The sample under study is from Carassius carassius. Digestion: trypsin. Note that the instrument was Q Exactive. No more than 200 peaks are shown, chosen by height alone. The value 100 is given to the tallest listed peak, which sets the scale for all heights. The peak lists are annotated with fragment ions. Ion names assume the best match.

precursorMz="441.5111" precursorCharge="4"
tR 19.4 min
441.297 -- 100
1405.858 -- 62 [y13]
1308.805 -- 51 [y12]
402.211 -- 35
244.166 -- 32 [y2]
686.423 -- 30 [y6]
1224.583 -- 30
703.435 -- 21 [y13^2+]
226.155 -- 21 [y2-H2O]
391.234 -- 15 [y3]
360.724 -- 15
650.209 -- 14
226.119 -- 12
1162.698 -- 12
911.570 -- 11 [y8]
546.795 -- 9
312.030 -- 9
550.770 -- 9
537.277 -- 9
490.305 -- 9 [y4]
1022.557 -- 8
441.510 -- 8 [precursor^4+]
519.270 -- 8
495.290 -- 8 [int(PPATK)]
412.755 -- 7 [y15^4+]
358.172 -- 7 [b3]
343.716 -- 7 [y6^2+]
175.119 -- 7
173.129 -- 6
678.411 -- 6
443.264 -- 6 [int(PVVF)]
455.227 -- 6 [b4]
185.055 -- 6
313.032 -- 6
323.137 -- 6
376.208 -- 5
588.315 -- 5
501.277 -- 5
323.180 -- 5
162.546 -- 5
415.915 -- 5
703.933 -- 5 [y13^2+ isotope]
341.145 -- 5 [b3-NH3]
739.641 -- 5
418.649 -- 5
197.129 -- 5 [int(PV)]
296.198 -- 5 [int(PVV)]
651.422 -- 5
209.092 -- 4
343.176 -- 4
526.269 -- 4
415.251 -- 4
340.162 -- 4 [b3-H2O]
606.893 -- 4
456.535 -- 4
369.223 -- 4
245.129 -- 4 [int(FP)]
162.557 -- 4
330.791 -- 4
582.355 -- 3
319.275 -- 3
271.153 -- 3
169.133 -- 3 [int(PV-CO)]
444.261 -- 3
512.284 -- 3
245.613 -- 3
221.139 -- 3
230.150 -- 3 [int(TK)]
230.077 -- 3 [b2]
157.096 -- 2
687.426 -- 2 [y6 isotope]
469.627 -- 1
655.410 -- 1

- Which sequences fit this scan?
  DNKPPATKPKPVVFPK
Certainty: confident, 99%